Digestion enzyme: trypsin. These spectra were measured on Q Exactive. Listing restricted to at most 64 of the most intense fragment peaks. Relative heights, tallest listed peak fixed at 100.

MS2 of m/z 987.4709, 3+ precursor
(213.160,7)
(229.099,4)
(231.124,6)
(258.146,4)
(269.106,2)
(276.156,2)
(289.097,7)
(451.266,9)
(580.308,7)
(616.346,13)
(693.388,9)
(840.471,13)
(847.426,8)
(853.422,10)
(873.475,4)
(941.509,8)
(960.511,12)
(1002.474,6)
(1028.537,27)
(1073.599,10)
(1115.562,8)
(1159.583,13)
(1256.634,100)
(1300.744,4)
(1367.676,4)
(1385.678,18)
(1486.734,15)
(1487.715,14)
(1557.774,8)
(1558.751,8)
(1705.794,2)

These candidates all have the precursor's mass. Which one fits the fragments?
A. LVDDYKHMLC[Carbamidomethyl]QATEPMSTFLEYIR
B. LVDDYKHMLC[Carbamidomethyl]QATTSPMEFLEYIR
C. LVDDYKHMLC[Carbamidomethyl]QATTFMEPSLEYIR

A
Matched b and y ion counts: 14 for A, 10 for B and 9 for C.

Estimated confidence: 0.99
Assigned peaks:
y3	451.266
y4	580.308
y5	693.388
y6	840.471
y7	941.509
y8	1028.537
y9	1159.583
y10	1256.634
y11	1385.678
y12	1486.734
y13	1557.774
b2	213.160
b8	1002.474
b9	1115.562
y11-H2O	1367.676
b7-H2O	853.422
int PM	229.099
int HM	269.106
int C[Carbamidomethyl]Q	289.097